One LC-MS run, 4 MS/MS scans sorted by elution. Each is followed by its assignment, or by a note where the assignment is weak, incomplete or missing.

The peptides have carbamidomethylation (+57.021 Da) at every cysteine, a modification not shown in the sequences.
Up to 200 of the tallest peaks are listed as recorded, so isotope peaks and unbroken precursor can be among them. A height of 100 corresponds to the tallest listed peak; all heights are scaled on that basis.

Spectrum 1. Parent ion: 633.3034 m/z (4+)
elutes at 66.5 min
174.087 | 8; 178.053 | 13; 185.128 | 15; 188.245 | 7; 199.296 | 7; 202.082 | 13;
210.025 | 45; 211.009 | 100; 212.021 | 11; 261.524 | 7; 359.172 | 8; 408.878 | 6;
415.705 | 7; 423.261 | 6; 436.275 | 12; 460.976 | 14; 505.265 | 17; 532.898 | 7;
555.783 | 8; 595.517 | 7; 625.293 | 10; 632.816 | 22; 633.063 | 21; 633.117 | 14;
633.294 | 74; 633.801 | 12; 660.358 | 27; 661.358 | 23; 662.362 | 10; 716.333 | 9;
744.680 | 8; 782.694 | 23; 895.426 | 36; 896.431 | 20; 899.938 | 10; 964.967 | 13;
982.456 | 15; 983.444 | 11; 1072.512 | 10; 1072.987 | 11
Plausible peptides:
- AINSSEEGEKTASNKSPEMDYIK as its M+2 isotope, 0.60
Explained peaks: 185.13 is b2, 423.26 is y3, 555.78 is y9++, 895.43 is y7, 896.43 is y7 iso1, 982.46 is y8

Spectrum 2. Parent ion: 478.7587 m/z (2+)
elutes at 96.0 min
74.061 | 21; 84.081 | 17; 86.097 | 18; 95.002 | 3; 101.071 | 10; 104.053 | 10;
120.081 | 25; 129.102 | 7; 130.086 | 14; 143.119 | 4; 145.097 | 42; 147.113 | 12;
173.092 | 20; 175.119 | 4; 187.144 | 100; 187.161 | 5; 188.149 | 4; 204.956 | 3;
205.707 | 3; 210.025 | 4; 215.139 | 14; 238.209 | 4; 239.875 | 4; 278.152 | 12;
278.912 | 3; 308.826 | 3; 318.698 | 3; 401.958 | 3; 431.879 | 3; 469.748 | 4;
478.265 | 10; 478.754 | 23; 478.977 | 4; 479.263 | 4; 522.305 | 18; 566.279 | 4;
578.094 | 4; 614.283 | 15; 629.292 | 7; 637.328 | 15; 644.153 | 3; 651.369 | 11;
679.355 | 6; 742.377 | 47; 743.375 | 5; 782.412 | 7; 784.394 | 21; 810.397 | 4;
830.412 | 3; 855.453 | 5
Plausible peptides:
- TIIESIMK, carrying a sodium ion in place of a proton (+21.982 Da) at an undetermined site, 0.90
Explained peaks: 74.06 is a1, 84.08 is imm(K-NH3), 86.10 is imm(L/I), 104.05 is imm(M), 129.10 is y1-H2O, 130.09 is y1-NH3, 147.11 is y1, 187.14 is a2, 188.15 is a2 iso1, 215.14 is b2, 278.15 is y2, 469.75 is p-H2O++, 478.75 is p++, 566.28 is b5, 629.29 is y5, 651.37 is a6, 679.36 is b6, 742.38 is y6, 743.38 is y6 iso1, 782.41 is a7, 810.40 is b7, 855.45 is y7

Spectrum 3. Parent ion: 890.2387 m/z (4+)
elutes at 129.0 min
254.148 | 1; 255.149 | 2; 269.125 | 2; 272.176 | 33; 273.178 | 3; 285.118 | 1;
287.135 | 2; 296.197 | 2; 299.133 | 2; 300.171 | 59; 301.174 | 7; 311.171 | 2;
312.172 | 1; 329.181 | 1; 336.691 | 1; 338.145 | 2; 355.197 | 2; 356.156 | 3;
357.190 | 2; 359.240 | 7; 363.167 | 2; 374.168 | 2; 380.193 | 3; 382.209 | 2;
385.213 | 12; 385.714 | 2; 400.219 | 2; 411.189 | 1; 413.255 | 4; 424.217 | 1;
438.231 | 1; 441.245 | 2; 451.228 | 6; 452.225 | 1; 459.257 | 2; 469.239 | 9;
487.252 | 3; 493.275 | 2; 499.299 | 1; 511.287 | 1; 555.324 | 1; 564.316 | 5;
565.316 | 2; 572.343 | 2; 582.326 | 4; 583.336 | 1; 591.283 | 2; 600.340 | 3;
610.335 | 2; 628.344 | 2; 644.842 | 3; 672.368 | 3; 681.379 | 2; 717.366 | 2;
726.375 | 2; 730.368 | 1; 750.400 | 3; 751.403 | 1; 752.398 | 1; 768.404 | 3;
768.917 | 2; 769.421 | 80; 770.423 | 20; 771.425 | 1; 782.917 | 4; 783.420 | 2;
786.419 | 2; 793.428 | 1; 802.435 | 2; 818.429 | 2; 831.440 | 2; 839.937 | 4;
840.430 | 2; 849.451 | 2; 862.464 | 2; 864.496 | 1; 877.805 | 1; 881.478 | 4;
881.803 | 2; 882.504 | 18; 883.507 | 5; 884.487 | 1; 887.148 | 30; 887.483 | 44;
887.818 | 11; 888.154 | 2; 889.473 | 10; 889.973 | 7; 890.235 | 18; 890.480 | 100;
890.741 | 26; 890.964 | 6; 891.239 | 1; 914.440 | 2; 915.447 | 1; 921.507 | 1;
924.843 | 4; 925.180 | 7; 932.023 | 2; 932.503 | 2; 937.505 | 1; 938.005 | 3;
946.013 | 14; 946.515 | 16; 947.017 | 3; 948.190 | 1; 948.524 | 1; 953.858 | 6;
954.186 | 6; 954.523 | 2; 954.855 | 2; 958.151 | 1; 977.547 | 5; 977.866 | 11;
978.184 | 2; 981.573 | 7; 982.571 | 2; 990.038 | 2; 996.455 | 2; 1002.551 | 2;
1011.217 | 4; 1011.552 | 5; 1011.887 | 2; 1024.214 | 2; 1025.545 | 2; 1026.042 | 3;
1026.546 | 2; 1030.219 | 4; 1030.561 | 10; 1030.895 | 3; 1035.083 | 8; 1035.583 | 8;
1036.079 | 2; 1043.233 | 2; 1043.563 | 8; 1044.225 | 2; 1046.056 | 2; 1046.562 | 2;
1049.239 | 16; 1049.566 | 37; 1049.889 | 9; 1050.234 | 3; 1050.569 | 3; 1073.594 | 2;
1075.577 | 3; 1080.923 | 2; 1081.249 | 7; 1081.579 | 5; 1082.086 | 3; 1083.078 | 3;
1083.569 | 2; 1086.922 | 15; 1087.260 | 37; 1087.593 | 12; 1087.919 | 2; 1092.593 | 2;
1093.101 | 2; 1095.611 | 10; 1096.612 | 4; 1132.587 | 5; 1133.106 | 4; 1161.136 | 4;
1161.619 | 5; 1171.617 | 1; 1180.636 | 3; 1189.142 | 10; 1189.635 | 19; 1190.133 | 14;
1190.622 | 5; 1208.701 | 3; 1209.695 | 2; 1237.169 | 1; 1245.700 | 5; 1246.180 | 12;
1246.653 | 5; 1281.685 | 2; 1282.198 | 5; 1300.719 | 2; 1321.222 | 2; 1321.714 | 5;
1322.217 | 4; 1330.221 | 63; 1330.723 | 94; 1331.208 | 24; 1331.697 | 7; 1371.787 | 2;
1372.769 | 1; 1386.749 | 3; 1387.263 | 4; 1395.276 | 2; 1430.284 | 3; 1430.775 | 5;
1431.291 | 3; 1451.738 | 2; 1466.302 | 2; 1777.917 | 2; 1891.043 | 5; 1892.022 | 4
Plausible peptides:
- IWLGGTASIPALGHDARPSTGKYINVIPPTDIAR, 0.99
PTMs: none
Precursor error: +2.9 ppm
Intensity explained: 63%
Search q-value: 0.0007
Protein: Uncharacterized protein (C3747_31g204, A0A2V2X3S7)
Location: 10-43
Specificity: one end was not made by the enzyme
Explained peaks: 272.18 is a2, 273.18 is a2 iso1, 287.14 is internal GGTA, 300.17 is b2, 301.17 is b2 iso1, 329.18 is internal LGGT, 336.69 is y6++, 357.19 is internal WLG, 359.24 is y3, 385.21 is y7++, 385.71 is y7++ iso1, 411.19 is internal PPTD, 413.26 is b3, 582.33 is y16+++, 610.34 is b6-H2O, 628.34 is b6, 672.37 is y6, 681.38 is b7-H2O, 752.40 is y7-NH3, 768.40 is b8-H2O, 769.42 is y7, 770.42 is y7 iso1, 771.43 is y7 iso2, 786.42 is b8, 793.43 is y22+++, 864.50 is y8-H2O, 881.48 is b9-H2O, 882.50 is y8, 883.51 is y8 iso1, 887.15 is y25+++, 887.48 is y25+++ iso1, 887.82 is y25+++ iso2, 888.15 is y25+++ iso3, 890.24 is p++++, 921.51 is y17++, 924.84 is y26+++, 925.18 is y26+++ iso1, 953.86 is y27+++, 954.19 is y27+++ iso1, 954.52 is y27+++ iso2, 954.86 is y27+++ iso3, 977.55 is y28+++, 981.57 is y9, 982.57 is y9 iso1, 1011.22 is y29+++, 1011.55 is y29+++ iso1, 1011.89 is y29+++ iso2, 1030.22 is y30+++, 1030.56 is y30+++ iso1, 1030.90 is y30+++ iso2, 1035.08 is y19++, 1035.58 is y19++ iso1, 1036.08 is y19++ iso2, 1049.24 is y31+++, 1049.57 is b11-H2O, 1050.57 is b11-H2O iso1, 1086.92 is y32+++, 1087.26 is y32+++ iso1, 1087.59 is y32+++ iso2, 1087.92 is y32+++ iso3, 1092.59 is y20++, 1093.10 is y20++ iso1, 1095.61 is y10, 1096.61 is y10 iso1, 1161.14 is y21++, 1180.64 is y22-H2O++, 1189.64 is y22++, 1190.13 is y22++ iso1, 1208.70 is y11, 1209.70 is y11 iso1, 1237.17 is y23-H2O++, 1246.18 is y23++, 1281.69 is y24++, 1321.22 is y25-H2O++, 1321.71 is y25-NH3++, 1322.22 is y25-NH3++ iso1, 1330.22 is y25++, 1330.72 is y25++ iso1, 1371.79 is y12, 1386.75 is y26++, 1395.28 is b27++, 1430.28 is y27++, 1430.78 is y27++ iso1

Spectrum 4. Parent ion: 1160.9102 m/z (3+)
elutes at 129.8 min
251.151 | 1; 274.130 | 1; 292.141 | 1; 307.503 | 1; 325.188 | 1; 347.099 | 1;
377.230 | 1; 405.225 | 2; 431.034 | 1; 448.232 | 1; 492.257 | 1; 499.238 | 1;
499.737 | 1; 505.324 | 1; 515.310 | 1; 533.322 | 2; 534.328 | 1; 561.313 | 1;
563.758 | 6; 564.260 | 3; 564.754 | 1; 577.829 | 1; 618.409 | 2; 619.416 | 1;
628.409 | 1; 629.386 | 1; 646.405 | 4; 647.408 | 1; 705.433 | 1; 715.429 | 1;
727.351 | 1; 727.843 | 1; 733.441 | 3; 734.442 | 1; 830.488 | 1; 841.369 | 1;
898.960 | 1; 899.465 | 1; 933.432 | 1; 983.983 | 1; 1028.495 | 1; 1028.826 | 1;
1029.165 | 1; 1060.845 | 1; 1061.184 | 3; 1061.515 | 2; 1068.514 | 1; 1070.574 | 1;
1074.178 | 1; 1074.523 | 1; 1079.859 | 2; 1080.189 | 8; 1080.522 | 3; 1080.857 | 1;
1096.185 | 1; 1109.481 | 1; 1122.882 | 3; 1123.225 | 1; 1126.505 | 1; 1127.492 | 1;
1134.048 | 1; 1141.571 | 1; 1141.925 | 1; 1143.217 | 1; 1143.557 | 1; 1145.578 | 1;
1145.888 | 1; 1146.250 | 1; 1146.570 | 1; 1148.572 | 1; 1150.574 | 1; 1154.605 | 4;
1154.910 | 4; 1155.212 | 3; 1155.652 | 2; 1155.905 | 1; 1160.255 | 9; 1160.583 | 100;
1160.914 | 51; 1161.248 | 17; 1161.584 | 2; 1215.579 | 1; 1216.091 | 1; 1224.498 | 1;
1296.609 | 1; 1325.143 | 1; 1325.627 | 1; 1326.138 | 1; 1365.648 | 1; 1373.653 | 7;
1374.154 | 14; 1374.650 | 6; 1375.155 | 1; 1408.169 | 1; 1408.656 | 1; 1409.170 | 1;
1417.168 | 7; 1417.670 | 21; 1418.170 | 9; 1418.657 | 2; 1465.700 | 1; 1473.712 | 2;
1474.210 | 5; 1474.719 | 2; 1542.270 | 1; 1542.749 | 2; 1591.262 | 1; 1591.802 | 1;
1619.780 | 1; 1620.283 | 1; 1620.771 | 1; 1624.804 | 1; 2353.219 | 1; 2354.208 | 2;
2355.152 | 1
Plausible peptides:
- LKGPHISPGYYNN[Deamidated]AGLLTELVDERGFCNTSR as its M+1 isotope, 0.45
- LKGPHISPGYYN[Deamidated]NAGLLTELVDERGFCNTSR as its M+1 isotope, 0.45
Explained peaks for the leading candidate: 251.15 is internal HI, 292.14 is internal GPH, 405.23 is internal GPHI, 499.24 is y8++, 499.74 is y8++ iso1, 505.32 is a5, 515.31 is b5-H2O, 533.32 is b5, 534.33 is b5 iso1, 563.76 is y9++, 564.26 is y9++ iso1, 618.41 is a6, 619.42 is a6 iso1, 628.41 is b6-H2O, 629.39 is b6-NH3, 646.41 is b6, 647.41 is b6 iso1, 715.43 is b7-H2O, 727.35 is y12++, 733.44 is b7, 734.44 is b7 iso1, 830.49 is b8, 841.37 is y7, 898.96 is b17++, 899.47 is b17++ iso1, 983.98 is y17++, 1061.18 is y28+++, 1061.52 is y28+++ iso1, 1068.51 is y19-NH3++, 1070.57 is b20++, 1080.19 is y29+++, 1080.52 is y29+++ iso1, 1080.86 is y29+++ iso2, 1109.48 is y9-NH3, 1122.88 is y30+++, 1123.23 is y30+++ iso1, 1126.51 is y9, 1134.05 is y20++, 1154.91 is p-NH3+++, 1160.58 is p+++, 1160.91 is p+++ iso1, 1161.25 is p+++ iso2, 1161.58 is p+++ iso3, 1215.58 is y21++, 1216.09 is y21++ iso1, 1224.50 is y10-NH3, 1325.63 is y23++, 1326.14 is y23++ iso1, 1365.65 is y24-NH3++, 1374.15 is y24++, 1374.65 is y24++ iso1, 1375.16 is y24++ iso2, 1417.67 is y25++, 1418.17 is y25++ iso1, 1465.70 is y26-NH3++, 1474.21 is y26++, 1474.72 is y26++ iso1, 1542.75 is y27++, 1591.26 is y28++, 1619.78 is y29++, 1620.28 is y29++ iso1, 2354.21 is b22

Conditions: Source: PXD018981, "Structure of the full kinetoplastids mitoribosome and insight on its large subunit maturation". Species in the dataset: Leishmania tarentolae and Trypanosoma cruzi cruzi. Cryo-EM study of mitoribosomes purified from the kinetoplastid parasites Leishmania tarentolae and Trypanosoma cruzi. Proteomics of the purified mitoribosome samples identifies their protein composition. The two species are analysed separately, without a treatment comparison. Proteolysis was carried out with trypsin. Recorded on Q Exactive.